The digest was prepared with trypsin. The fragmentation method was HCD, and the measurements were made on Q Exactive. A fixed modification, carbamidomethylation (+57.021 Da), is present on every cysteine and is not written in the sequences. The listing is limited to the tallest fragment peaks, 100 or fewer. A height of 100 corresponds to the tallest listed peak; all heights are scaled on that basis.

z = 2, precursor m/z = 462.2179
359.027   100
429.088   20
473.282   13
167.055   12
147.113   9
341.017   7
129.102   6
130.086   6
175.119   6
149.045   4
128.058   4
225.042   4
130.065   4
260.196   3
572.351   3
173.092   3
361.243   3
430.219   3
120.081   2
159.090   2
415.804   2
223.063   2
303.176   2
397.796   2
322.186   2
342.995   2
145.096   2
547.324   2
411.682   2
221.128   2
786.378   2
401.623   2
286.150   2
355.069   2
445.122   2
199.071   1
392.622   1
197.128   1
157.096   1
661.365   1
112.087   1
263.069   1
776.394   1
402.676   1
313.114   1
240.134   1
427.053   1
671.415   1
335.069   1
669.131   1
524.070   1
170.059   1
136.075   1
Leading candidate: M(+15.99)DNWTLK (0.90)
PTMs: oxidation on M1
Formula: C40H62N10O13S
Intensity explained: 15%
Cleavages seen: 6 of 6
Order not shown by the fragments: none
Labelled peaks: 129.102 [y1-H2O] | 130.086 [y1-NH3] | 147.113 [y1] | 159.090 [W immonium] | 199.071 [b2-CH4SO] | 260.196 [y2] | 263.069 [b2] | 313.114 [b3-CH4SO] | 361.243 [y3] | 430.219 [prec-CH4SO^2+] | 547.324 [y4] | 661.365 [y5] | 776.394 [y6]